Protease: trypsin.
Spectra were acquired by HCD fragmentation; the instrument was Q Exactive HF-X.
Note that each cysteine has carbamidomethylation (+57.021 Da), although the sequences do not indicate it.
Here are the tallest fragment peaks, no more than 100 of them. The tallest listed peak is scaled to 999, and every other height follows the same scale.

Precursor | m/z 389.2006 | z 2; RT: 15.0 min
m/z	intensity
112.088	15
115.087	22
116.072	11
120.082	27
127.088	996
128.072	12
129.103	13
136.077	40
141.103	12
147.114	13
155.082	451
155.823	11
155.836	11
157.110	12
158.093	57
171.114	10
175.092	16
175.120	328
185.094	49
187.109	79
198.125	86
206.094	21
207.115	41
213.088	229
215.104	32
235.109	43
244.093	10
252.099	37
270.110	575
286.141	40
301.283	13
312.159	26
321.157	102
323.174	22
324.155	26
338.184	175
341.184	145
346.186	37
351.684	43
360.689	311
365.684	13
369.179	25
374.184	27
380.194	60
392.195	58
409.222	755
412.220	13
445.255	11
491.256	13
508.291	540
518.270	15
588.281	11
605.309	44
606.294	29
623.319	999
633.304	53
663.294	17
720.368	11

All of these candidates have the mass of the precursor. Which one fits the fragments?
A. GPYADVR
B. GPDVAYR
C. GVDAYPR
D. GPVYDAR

B, i.e. GPDVAYR.

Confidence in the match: 0.99
Fragment matches: imm R-NH3 at 112.088 | a2 at 127.088 | imm Y at 136.077 | b2 at 155.082 | y1-H2O at 157.110 | y1-NH3 at 158.093 | internal VA at 171.114 | y1 at 175.120 | internal PD-CO at 185.094 | internal DV-CO at 187.109 | internal AY-CO at 207.115 | internal PD at 213.088 | internal DV at 215.104 | internal AY at 235.109 | b3-H2O at 252.099 | b3 at 270.110 | internal DVA at 286.141 | internal PDV at 312.159 | y2-NH3 at 321.157 | y2 at 338.184 | a4 at 341.184 | y6-H2O++ at 351.684 | y6++ at 360.689 | b4 at 369.179 | p-H2O++ at 380.194 | y3-NH3 at 392.195 | y3 at 409.222 | y4 at 508.291 | y5-H2O at 605.309 | y5-NH3 at 606.294 | y5 at 623.319 | y6 at 720.368